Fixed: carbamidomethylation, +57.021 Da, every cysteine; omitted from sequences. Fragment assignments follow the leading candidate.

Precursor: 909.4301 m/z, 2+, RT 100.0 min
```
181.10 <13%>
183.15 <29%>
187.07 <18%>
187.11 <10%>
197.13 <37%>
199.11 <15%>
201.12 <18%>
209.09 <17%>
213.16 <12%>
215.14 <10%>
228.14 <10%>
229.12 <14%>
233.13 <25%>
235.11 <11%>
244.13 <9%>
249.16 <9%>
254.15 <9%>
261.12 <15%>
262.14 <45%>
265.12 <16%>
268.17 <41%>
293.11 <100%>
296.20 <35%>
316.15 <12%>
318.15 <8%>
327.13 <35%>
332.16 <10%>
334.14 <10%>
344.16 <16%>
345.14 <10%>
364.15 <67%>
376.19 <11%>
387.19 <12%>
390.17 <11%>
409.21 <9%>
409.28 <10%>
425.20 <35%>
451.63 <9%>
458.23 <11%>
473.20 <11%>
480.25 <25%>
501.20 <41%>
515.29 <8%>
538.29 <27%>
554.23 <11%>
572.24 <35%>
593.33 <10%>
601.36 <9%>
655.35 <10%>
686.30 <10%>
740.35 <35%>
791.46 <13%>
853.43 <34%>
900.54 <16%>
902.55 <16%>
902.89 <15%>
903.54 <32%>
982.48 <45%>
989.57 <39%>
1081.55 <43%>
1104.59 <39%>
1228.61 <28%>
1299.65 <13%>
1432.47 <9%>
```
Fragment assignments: y2 (262.14), y3 (425.20), y4 (538.29), y6 (740.35), y7 (853.43), y8 (982.48), y9 (1081.55), y10 (1228.61), y11 (1299.65), b3 (390.17), y2-H2O (244.13), b2-H2O (209.09), b4-H2O (501.20), b5-H2O (572.24), a2 (199.11), int(LSD) (316.15), int(YEA) (364.15), int(FVE) (376.19)
Proposed peptide: EPYEAFVELSDLYDK
Estimated probability: 0.99
PTMs: none
Chemical formula: C84H120N16O29
Error: +2.7 ppm
Explained intensity: 38%
Bonds covered: 10 of 14
Observed mass: 1816.846 Da
Residues the ladder does not order: E1-Y3, S10-D11, D14-K15

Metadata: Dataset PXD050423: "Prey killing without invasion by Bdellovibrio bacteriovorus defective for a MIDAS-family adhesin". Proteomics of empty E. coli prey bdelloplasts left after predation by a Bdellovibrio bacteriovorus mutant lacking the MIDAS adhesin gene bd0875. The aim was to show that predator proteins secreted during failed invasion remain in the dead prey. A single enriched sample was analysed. Sample details: organism: Escherichia coli prey with Bdellovibrio bacteriovorus predator; strain: B. bacteriovorus HD100 Δbd0875 on E. coli S17-1; material: empty bdelloplasts enriched by Percoll gradient; genotype: predator deletion of bd0875 (MIDAS adhesin). Proteolysis was carried out with trypsin. For these measurements the instrument was Q Exactive and fragmentation was done by HCD.